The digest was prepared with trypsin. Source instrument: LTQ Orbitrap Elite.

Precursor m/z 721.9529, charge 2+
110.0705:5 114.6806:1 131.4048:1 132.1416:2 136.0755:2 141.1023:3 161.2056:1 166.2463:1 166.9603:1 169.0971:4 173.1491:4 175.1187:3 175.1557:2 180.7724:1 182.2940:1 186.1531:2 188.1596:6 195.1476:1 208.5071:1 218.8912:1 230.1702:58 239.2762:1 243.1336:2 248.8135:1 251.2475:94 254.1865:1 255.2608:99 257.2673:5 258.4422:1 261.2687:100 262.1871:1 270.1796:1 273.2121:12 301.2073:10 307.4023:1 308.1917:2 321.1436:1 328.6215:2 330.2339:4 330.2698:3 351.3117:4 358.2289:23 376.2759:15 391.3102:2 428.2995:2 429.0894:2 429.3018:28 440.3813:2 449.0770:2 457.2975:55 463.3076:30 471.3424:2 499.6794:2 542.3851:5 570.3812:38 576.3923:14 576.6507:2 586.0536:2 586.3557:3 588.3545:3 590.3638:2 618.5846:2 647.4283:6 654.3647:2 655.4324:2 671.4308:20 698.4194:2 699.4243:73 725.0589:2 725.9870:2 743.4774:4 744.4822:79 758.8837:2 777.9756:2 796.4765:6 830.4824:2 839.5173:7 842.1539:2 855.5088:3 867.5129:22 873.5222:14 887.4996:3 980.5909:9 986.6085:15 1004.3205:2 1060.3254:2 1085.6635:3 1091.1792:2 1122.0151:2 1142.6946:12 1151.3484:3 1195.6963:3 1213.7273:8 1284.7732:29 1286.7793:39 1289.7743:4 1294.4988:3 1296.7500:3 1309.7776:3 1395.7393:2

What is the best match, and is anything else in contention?
[TMT6plex]-AGVLEPAISK[TMT6plex]
Confidence: almost certain

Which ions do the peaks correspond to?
[(141.1023, "int. PA-CO"), (169.0971, "int. PA"), (230.1702, "intact tag"), (243.1336, "int. LE"), (270.1796, "int. GVL"), (273.2121, "a1"), (301.2073, "b1"), (330.2339, "a2"), (358.2289, "b2"), (376.2759, "y1"), (429.3018, "a3"), (457.2975, "b3"), (463.3076, "y2"), (542.3851, "a4"), (570.3812, "b4"), (576.3923, "y3"), (647.4283, "y4"), (671.4308, "a5"), (699.4243, "b5"), (744.4822, "y5"), (796.4765, "b6"), (839.5173, "a7"), (855.5088, "y6-H2O"), (867.5129, "b7"), (873.5222, "y6"), (980.5909, "b8"), (986.6085, "y7"), (1142.6946, "y9")]

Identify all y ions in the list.
y1, y2, y3, y4, y5, y6, y7 and y9.

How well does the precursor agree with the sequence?
The m/z calculates to 721.9528, so the error is +0.2 ppm.